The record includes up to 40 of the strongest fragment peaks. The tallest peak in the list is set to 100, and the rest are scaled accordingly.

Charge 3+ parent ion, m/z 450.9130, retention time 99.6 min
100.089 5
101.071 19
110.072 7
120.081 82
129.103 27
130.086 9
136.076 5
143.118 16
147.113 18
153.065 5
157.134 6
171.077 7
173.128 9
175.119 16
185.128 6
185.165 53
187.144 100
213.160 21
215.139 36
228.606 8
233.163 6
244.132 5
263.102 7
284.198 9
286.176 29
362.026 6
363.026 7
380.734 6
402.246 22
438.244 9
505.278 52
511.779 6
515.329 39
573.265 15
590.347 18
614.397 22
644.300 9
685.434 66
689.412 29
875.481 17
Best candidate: QSLFDAVDKVTK
Conf.: very high, 99%
Other possibilities: none
PTMs: none
Formula: C60H99N15O20
Monoisotopic mass: 1349.7191 Da
Mass error: -1.4 ppm
Organism: Caenorhabditis elegans
Measured neutral mass: 1349.717 Da
Fragment assignments: 101.07 [a1+] | 120.08 [imm F] | 129.10 [y1-H2O+] | 130.09 [y1-NH3+] | 147.11 [y1+] | 380.73 [y7++] | 438.24 [y8++] | 511.78 [y9++] | 573.27 [b5-H2O+] | 590.35 [y5+] | 644.30 [b6-H2O+] | 689.41 [y6+] | 875.48 [y8+]

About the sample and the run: Species: Caenorhabditis elegans. Conditions of this sample: material: whole animals, neuronal proteins labelled by TurboID; genotype: pan-neuronal pkc-1(A160E) gain of function; pan-neuronal TurboID; time: young adult; extract: streptavidin-enriched proteins, total peptides. The protease used was trypsin. For these measurements the instrument was Q Exactive HF and fragmentation was done by HCD.